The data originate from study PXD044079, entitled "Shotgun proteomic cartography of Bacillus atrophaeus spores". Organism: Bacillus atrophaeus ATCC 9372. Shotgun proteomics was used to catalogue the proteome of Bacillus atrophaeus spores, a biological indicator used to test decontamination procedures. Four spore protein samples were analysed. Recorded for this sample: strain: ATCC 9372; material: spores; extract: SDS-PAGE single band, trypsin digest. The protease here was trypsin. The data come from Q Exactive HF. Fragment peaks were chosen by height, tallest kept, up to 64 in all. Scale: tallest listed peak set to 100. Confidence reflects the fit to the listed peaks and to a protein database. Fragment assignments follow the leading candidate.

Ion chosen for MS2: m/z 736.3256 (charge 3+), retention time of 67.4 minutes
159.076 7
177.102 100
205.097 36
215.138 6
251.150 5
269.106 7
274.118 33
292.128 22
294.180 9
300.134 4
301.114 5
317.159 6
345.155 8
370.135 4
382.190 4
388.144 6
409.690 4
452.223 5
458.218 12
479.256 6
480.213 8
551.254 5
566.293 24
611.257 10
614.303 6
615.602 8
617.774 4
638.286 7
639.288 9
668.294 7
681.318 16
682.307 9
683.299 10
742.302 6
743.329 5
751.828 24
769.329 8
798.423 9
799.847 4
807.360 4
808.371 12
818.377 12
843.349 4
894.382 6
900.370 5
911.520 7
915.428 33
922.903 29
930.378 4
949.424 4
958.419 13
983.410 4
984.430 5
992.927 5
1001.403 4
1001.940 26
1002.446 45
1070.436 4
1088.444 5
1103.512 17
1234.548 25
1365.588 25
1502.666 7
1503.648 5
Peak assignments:
m/z 177.102: a2
m/z 1002.446: y9
m/z 205.097: b2
m/z 274.118: b3-18
m/z 915.428: y8
m/z 922.903: y17^2+
m/z 1001.940: y19^2+
m/z 1365.588: y12
m/z 1234.548: y11
m/z 751.828: y13^2+
m/z 566.293: y5
m/z 292.128: b3
m/z 1103.512: y10
m/z 681.318: y6
m/z 958.419: y18^2+
m/z 818.377: y7
m/z 808.371: y14^2+
m/z 458.218: y8^2+
m/z 683.299: y12^2+
m/z 639.288: y18^3+
m/z 294.180: y2
m/z 345.155: b4-18
m/z 668.294: y19^3+
m/z 269.106: int. HM
m/z 159.076: int. SA
m/z 1502.666: y13
m/z 894.382: y16^2+
m/z 388.144: int. DSGQ
m/z 479.256: y4
m/z 251.150: int. IH
m/z 992.927: y19-18^2+
m/z 301.114: int. AGGD
m/z 617.774: y11^2+
m/z 949.424: y18-18^2+
m/z 409.690: y7^2+
m/z 382.190: int. IHM
m/z 799.847: y14-17^2+
Match: GFSAGGDIHMMTSPHDSGQFK
How sure: 0.99
Modified residues: none | Chemical formula: C94H139N27O31S2 | Intensity explained: 80% | Bond coverage: 16 of 20 | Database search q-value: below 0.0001 | Neutral mass: 2205.955 Da | Residues the ladder does not order: G1-F2, G6-D7, G18-Q19, F20-K21